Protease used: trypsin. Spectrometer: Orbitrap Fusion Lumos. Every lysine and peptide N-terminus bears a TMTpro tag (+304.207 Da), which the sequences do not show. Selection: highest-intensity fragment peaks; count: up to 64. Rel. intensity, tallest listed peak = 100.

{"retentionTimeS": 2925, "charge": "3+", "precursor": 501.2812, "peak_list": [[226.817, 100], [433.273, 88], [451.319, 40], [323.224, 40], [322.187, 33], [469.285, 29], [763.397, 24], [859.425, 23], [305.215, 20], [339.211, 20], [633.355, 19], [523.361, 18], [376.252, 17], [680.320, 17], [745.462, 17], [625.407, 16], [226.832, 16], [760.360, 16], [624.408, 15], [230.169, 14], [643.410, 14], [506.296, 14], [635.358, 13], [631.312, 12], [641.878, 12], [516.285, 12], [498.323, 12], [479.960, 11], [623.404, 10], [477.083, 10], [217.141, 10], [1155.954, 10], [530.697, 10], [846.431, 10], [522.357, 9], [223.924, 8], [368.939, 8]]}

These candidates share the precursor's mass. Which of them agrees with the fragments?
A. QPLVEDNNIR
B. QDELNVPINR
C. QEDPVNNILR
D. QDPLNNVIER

A
b and y ions that find a matching peak: 6 for A, 1 for B, 1 for C and 1 for D.

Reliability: very strong
Annotated peaks: {"intact tag": 305.215, "b1": 433.273, "y4": 516.285, "b3-H2O": 625.407, "y5": 631.312, "b3": 643.410, "y6": 760.360, "y7": 859.425}